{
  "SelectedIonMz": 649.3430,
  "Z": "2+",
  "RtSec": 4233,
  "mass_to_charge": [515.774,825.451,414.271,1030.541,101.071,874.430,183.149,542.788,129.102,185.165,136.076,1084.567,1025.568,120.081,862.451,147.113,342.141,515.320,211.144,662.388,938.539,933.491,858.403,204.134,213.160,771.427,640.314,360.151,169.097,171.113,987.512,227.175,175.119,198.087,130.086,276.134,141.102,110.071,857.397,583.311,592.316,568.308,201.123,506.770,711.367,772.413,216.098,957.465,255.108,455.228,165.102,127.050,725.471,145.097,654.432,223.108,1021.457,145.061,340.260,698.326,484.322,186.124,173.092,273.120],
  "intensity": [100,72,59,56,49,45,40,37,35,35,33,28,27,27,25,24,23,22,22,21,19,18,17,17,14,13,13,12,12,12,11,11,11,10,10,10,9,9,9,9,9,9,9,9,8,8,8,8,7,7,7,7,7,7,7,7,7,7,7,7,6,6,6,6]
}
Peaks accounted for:
- y1, 147.113
- y2, 204.134
- y4, 414.271
- y5, 515.320
- y6, 662.388
- y7, 825.451
- y8, 938.539
- y9, 1025.568
- b2, 145.061
- b3, 273.120
- b4, 360.151
- y1-H2O, 129.102
- y1-NH3, 130.086
- y2-H2O, 186.124
- y10-H2O++, 568.308
- b2-H2O, 127.050
- b3-H2O, 255.108
- b4-H2O, 342.141
- b5-H2O, 455.228
- Q immonium, 101.071
- F immonium, 120.081
- Y immonium, 136.076
Sequence: GSQSIYFTPLGK [confident, 99%]
Modified residues: none; Precursor mass error: +0.0 ppm; Share of listed intensity explained: 42%; Bonds covered: 9 of 11; Observed mass: 1296.671 Da; Order not fixed by the main ion series: G1-S2, P9-L10
Probably co-isolated: VLPIYQSTTFK [z=2] - b2 213.160, y5 583.311, y6 711.367, y7 874.430, y8 987.512, y9 1084.567

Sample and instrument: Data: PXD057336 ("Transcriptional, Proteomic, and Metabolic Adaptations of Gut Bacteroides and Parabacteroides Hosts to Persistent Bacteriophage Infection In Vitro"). The study asks how gut Bacteroides and Parabacteroides hosts adapt to persistent phage infection (crAss-like and other phages), allowing phage and host to coexist. Four phage-host pairs were serially co-cultured with phage, or without phage as controls, for 5 days in FAB medium, with 4 biological replicates each. Cell pellets and culture supernatants were collected at mid-log phase on day 5 for proteomics. Peptides were produced with trypsin as the protease. Acquisition: HCD on Orbitrap Exploris 480.